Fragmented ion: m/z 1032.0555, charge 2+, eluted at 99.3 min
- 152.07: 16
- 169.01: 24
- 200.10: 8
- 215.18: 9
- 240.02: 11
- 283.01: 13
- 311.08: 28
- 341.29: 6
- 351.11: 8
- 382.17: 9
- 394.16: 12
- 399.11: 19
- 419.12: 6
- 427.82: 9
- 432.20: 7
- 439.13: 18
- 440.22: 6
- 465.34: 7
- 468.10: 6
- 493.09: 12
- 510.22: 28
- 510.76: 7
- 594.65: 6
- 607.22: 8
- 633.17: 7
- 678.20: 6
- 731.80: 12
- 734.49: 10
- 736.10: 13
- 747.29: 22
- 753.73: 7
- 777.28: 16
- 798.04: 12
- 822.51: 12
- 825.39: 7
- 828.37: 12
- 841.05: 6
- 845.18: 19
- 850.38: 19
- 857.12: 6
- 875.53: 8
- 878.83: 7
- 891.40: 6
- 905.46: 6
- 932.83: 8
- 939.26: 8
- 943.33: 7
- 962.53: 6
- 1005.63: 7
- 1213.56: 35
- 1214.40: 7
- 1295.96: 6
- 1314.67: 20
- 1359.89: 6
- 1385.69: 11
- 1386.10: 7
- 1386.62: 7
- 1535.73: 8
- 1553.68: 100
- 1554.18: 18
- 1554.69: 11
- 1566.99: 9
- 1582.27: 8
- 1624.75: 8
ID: AQPAAAPAATPAVAQPFALSGR
P(correct): 90%
Modifications: none
Calculated mass: 2062.0960 Da
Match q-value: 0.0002
Order taken from the database: A1-Q2, P3-A5, P11-A14, P16-A18, L19-R22
Ion assignments:
432.20 → y4
747.29 → y7
875.53 → y8
1213.56 → y12
1314.67 → y13
1385.69 → y14
1553.68 → y16
777.28 → y16^2+
1624.75 → y17
200.10 → b2
439.13 → b5
510.22 → b6
607.22 → b7
678.20 → b8
850.38 → b10
1535.73 → y16-H2O
351.11 → b4-NH3
493.09 → b6-NH3
822.51 → a10
440.22 → b5 13C
1214.40 → y12 13C

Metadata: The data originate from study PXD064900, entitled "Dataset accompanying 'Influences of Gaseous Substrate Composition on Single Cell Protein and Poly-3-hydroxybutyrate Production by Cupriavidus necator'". The sample under study is from Cupriavidus necator H16. Recorded for this sample: strain: H16 (ATCC 17699); material: cell pellet; medium: defined minimal medium DSM 55 modified. Digestion: trypsin. Instrument = Orbitrap Fusion Lumos. Fragment m/z values are accurate only to about 0.5.